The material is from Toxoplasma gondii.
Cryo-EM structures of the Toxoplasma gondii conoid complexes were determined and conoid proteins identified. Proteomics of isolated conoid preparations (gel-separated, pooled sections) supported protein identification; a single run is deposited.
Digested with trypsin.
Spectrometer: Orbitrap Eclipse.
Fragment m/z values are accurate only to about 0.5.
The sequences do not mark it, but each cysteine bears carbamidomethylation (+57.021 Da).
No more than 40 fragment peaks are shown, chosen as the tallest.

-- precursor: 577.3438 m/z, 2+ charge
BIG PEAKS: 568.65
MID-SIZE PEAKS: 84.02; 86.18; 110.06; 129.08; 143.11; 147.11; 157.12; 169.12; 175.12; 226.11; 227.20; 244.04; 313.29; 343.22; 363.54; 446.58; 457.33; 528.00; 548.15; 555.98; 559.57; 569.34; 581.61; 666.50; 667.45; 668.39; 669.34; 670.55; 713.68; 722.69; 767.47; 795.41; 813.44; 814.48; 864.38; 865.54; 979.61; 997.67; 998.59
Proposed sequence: RPVILSAGAGGR, probability 90%
Mods: none; Matched intensity: 40%; Cleavages seen: 4 of 11; Protein match: RNA recognition motif-containing protein (TGME49_270880, S8F1H5); Protein positions: 640-651; Residues the ladder does not order: P2-S6, A7-A9
Peak assignments:
568.65 parent-H2O++
175.12 y1
86.18 imm(L/I)
157.12 y1-H2O
865.54 b9
997.67 y11
129.08 a1
343.22 y4-NH3
666.50 b6
979.61 b11
226.11 a2
998.59 y11 M+1